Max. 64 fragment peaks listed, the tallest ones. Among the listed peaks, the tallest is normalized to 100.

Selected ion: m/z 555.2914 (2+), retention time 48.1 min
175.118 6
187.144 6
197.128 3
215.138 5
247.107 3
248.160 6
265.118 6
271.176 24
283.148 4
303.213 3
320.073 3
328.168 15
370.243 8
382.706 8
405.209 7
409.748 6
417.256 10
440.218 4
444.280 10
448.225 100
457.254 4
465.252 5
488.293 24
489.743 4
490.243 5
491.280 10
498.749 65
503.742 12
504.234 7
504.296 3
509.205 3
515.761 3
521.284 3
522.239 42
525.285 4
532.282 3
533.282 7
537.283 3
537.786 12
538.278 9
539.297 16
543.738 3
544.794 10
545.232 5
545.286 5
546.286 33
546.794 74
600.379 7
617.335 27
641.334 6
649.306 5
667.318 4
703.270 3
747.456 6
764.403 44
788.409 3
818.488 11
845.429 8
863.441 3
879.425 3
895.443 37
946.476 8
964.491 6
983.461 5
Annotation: 175.118 [y1 +R]; 303.213 [y2 +K]; 417.256 [y3 +N]; 488.293 [y4 +A]; 617.335 [y5 +E]; 764.403 [y6 +F]; 382.706 [y6²⁺]; 895.443 [y7 +M]; 448.225 [y7²⁺]; 498.749 [y8²⁺ +T]; 215.138 [b2 +IT]; 489.743 [y8-H2O²⁺]; 197.128 [b2-H2O]; 328.168 [b3-H2O]; 187.144 [a2]; 546.286 [p-H2O²⁺]; 509.205 [internal TMFE]; 490.243 [y8-H2O²⁺+i]
Call: ITMFEANKR, 99%
PTMs: none; Elemental formula: C48H80N14O14S; Theoretical neutral mass: 1108.5699 Da; Precursor mass error: -1.5 ppm; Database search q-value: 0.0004

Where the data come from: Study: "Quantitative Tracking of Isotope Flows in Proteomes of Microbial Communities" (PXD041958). Experimental condition: organism: acid mine drainage microbial community; material: biofilm; time: time point 0; setting: laboratory bioreactor, 40 °C, aerobic. Peptides were generated by digestion with trypsin. How were the spectra acquired? On LTQ Orbitrap Velos, using CID.